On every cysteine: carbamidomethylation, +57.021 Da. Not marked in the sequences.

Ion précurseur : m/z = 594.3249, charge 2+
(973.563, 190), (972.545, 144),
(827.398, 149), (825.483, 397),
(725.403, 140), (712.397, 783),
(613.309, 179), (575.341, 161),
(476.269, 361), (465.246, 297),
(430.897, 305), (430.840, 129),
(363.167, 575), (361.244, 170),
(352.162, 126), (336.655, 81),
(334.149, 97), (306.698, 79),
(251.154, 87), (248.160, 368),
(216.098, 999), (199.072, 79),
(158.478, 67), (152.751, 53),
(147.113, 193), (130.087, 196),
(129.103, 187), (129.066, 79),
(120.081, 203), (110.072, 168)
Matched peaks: 216.098 b2 | 712.397 y6 | 363.167 b3 | 825.483 y7 | 248.160 y2 | 476.269 y4 | 465.246 int. LHVD | 120.081 Imm-F | 130.087 y1-NH3 | 147.113 y1 | 129.103 y1-H2O | 613.309 b5 | 361.244 y3 | 110.072 Imm-H | 575.341 y5 | 827.398 b7 | 972.545 y8 | 352.162 int. HVD | 199.072 b2-NH3
Assignment: TNFLHVDITK 99%
Molecular formula: C54H86N14O16; Mass error: +0.5 ppm; Precursor neutral mass: 1186.635 Da; Order taken from the database: T1-N2

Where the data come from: The sample material stems from Homo sapiens. Fragmentation | HCD.